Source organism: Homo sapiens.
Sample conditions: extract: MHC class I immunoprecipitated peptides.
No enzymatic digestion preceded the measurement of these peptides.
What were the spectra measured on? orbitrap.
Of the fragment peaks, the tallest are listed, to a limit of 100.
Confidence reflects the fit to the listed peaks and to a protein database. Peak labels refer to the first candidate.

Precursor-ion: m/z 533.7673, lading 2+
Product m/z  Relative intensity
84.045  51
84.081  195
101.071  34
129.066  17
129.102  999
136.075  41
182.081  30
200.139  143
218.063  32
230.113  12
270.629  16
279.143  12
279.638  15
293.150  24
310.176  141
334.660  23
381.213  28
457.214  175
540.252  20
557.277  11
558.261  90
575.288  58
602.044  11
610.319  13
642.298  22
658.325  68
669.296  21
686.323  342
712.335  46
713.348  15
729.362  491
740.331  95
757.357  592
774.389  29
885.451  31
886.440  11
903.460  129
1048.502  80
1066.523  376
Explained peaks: y1+ 182.081; y2+ 310.176; y3+ 381.213; y5+ 610.319; b4+ 457.214; b5+ 558.261; b5++ 279.638; b6+ 686.323; b7+ 757.357; b8+ 885.451; y2-NH3+ 293.150; b5-H2O+ 540.252; b5-H2O++ 270.629; b6-NH3+ 669.296; b6-H2O++ 334.660; b7-NH3+ 740.331; a6+ 658.325; a7+ 729.362; p+ 1066.523; imm Q-NH3 84.045; imm K-NH3 84.081; imm Q 101.071; imm Y 136.075
Proposed peptides: {"RQGDTQAKY": "near certain, 99%"}
PTMs: none; Mass error: -0.3 ppm; Share of listed intensity explained: 64%; Bonds covered: 5 of 8; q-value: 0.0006; Protein: Hepatocyte growth factor-regulated tyrosine kinase substrate (HGS, O14964); Position in protein: 36-44; Taxon: Homo sapiens; Precursor neutral mass: 1065.520 Da; Order not fixed by the main ion series: R1-D4